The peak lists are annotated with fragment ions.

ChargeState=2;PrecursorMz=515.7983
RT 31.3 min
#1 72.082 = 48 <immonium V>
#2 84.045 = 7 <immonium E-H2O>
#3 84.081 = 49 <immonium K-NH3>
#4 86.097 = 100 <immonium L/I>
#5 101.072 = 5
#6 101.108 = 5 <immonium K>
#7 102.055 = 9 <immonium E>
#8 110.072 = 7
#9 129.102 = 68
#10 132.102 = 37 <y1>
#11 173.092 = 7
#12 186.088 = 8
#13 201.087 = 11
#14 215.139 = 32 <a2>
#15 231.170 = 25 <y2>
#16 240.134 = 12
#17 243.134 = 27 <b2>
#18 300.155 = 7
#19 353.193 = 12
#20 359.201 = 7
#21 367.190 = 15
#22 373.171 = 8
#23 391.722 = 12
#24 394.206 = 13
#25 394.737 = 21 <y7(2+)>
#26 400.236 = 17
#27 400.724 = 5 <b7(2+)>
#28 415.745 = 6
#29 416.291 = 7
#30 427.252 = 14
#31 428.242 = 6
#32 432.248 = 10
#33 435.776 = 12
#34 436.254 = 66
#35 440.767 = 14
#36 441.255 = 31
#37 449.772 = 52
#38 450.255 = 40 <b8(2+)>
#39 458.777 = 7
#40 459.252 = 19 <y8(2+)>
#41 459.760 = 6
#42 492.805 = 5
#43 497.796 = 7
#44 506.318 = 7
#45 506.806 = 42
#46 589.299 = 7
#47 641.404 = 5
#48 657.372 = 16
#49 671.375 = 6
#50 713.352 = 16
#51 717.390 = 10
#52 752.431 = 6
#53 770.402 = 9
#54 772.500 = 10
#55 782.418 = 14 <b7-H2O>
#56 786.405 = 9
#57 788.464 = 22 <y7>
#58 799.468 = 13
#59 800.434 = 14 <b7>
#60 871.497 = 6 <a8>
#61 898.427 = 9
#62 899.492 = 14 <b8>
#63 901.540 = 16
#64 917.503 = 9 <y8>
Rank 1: LEKRDGTVL
Chance of being right: 0.90
Molecular formula: C44H79N13O15
Calculated mass: 1029.5819 Da
Backbone bonds with an ion: 4 of 8
Protein's organism: Homo sapiens
Probably co-isolated: KEDKIGKVL, charge 2, m/z 515.32; its peaks: 373.171 = b3; 671.375 = b6; 799.468 = b7; 901.540 = y8

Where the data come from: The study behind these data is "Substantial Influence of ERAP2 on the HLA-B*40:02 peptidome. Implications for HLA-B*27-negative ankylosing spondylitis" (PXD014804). The sample analysed here came from Homo sapiens. The sample: strain: HMy2.C1R transfected with HLA-B*40:02; material: B lymphoblastoid cells; extract: HLA class I-bound peptides (W6/32 immunoaffinity, acid elution). The peptides under study were measured in the absence of a protease digestion step. Data were collected with HCD fragmentation on Q Exactive.